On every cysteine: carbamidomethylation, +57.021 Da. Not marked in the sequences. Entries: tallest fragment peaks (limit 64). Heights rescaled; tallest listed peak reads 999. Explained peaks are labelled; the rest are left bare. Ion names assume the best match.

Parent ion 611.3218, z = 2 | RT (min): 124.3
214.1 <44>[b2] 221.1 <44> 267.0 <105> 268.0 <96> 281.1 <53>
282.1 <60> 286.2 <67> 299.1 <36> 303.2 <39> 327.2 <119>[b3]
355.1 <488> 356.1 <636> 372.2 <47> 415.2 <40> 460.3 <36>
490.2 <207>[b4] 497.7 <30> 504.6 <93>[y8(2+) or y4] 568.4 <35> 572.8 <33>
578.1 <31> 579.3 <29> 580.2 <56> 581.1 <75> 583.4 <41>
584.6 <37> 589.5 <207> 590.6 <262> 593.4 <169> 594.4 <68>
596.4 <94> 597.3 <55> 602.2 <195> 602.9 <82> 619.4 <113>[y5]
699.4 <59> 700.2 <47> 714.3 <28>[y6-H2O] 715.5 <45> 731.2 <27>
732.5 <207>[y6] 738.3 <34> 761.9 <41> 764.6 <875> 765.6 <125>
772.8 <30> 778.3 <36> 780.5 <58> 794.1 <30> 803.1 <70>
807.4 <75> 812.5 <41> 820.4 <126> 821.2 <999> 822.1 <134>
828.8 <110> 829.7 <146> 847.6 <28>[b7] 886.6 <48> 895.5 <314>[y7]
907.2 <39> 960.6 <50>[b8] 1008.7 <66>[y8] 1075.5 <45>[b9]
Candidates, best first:
#1 (+43.01)-GIIYIDEIDK - 85%
#2 something else - 15%
Chemical formula: C55H88N12O19
Bonds covered: 7 of 9
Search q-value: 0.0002
Taxon: Bacillus subtilis
Neutral mass: 1220.629 Da
Stretches of unproven order: G1-I2, D6-E7

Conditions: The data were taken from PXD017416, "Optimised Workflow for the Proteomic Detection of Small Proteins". Derived from Bacillus subtilis subsp. subtilis str. 168. Sample details: strain: 168 trp+; material: cells; extract: Lys-C digest; method: LTQ Orbitrap Elite, CID. Fragmentation: CID. Fragment masses are of low resolution, good to about 0.5 m/z.